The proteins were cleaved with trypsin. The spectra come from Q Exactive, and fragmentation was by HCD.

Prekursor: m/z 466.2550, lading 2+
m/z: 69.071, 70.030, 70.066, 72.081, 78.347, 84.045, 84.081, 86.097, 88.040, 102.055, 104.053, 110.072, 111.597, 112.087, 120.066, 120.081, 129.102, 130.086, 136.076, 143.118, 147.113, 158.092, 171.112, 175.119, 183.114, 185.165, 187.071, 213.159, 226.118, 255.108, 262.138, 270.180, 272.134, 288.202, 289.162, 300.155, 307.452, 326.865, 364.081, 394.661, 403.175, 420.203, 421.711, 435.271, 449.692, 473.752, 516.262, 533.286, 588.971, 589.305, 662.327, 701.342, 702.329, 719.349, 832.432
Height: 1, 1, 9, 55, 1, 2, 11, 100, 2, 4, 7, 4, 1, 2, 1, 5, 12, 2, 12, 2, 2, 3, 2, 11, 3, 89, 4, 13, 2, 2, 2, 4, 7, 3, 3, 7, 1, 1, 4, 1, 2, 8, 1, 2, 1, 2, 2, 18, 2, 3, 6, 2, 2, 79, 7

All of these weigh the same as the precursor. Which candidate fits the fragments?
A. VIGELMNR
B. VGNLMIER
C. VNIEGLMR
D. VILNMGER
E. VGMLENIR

A.

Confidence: 99%
Explained peaks:
m/z 72.08: imm(V)
m/z 84.05: imm(E-H2O)
m/z 86.10: imm(L/I)
m/z 102.06: imm(E)
m/z 104.05: imm(M)
m/z 112.09: imm(R-NH3)
m/z 143.12: int. IG-CO
m/z 158.09: y1-NH3
m/z 171.11: int. IG
m/z 175.12: y1
m/z 185.17: a2
m/z 187.07: int. GE
m/z 213.16: b2
m/z 270.18: b3
m/z 272.13: y2-NH3
m/z 289.16: y2
m/z 300.16: int. IGE
m/z 403.18: y3-NH3
m/z 420.20: y3
m/z 516.26: y4-NH3
m/z 533.29: y4
m/z 662.33: y5
m/z 701.34: y6-H2O
m/z 702.33: y6-NH3
m/z 719.35: y6
m/z 832.43: y7